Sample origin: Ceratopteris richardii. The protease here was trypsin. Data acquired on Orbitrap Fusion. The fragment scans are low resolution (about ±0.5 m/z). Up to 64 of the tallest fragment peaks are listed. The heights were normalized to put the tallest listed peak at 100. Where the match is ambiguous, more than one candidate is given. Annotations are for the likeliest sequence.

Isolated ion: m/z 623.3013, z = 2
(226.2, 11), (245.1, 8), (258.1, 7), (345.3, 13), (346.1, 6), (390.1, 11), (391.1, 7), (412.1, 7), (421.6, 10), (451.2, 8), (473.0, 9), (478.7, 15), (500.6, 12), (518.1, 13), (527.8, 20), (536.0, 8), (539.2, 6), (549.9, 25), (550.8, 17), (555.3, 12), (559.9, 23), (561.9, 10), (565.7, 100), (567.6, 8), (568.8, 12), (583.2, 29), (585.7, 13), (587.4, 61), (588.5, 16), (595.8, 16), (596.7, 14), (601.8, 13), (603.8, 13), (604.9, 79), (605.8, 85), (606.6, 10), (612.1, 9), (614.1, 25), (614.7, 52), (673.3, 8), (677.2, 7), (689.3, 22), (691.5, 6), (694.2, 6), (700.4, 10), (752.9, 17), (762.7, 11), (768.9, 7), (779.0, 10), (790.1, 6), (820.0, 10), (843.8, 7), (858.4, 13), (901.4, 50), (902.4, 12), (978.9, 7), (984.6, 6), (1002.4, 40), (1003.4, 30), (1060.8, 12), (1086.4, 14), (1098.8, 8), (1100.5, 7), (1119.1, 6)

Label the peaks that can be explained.
390.1	y3 +NEK
689.3	y6 +GLE
901.4	y8 +PD
451.2	y8²⁺
1002.4	y9 +T
565.7	y10²⁺ +K
258.1	y2-H2O
984.6	y9-H2O
226.2	b2-H2O
539.2	b5-H2O
345.3	b3 or y6²⁺
614.7	prec-H2O²⁺
902.4	y8 13C
1003.4	y9 13C

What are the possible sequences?
DKTPDGLENEK, near certain, 99%

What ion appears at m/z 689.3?
The m/z 689.3 peak is y6, meaning the last 6 residues (GLENEK), charge 1+.